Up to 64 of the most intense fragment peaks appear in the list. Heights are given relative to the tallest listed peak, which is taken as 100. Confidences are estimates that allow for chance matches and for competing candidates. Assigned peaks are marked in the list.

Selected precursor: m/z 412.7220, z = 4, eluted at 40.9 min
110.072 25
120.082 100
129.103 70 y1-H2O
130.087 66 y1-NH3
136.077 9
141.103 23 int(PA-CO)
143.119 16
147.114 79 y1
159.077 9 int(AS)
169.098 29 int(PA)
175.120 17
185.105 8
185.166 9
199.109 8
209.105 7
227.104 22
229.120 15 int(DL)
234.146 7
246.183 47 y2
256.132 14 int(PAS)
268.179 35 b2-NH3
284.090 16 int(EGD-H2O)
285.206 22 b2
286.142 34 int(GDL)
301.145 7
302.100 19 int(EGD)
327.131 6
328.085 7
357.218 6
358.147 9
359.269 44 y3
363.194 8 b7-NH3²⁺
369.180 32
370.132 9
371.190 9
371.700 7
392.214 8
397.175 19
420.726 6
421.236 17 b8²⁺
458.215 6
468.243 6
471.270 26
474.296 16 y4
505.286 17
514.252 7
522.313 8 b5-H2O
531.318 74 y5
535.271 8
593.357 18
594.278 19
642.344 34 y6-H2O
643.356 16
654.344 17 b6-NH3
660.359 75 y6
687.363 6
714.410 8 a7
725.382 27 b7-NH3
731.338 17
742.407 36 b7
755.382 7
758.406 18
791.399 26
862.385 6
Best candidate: KRPASMAVM[+15.9949]EGDLVK (confidence 0.80) or KRPASM[+15.9949]AVMEGDLVK (confidence 0.20)
From protein: Rho GTPase-activating protein 17 (ARHGAP17, Q68EM7)
Protein positions: 480-494
Protein's organism: Homo sapiens

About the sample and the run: Derived from Homo sapiens. Proteins were digested with trypsin. For these spectra the fragmentation method was HCD.